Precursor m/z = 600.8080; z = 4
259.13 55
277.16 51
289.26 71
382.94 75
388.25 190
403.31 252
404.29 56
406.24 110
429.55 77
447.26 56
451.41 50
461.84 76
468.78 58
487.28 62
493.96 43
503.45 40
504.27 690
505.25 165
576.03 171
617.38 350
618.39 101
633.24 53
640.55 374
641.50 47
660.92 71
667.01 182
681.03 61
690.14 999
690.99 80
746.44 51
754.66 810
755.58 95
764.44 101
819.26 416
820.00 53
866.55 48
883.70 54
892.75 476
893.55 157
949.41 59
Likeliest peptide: (itraq8)-NFSLRIDEVEEM(ox)LTNNR
Probability correct: 99%
Mods: an iTRAQ 8-plex tag on the N-terminus and oxidation on M12
Calculated monoisotopic mass: 2399.2058 Da
Precursor error: -1.2 ppm
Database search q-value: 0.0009
Explained peaks: 289.26 [y2], 403.31 [y3], 504.27 [y4], 617.38 [y5], 764.44 [y6], 382.94 [y6²⁺], 447.26 [y7²⁺], 461.84 [b5²⁺], 576.03 [b7²⁺], 640.55 [b8²⁺], 690.14 [b9²⁺], 754.66 [b10²⁺], 819.26 [b11²⁺], 892.75 [b12²⁺], 487.28 [y4-NH3], 746.44 [y6-H2O], 681.03 [b9-H2O²⁺], 883.70 [b12-H2O²⁺], 404.29 [y3 M+1], 505.25 [y4 M+1], 618.39 [y5 M+1]

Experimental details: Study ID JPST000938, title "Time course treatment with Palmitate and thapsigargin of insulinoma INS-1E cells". This one is from Rattus rattus. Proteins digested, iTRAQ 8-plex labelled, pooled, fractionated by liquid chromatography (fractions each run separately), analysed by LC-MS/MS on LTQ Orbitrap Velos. Experimental condition: material: INS-1E insulinoma cells; strain: INS-1E. Cleaved with trypsin. The instrument in this experiment was LTQ Orbitrap Velos; ions were fragmented by CID. Fragment m/z values are accurate only to about 0.5.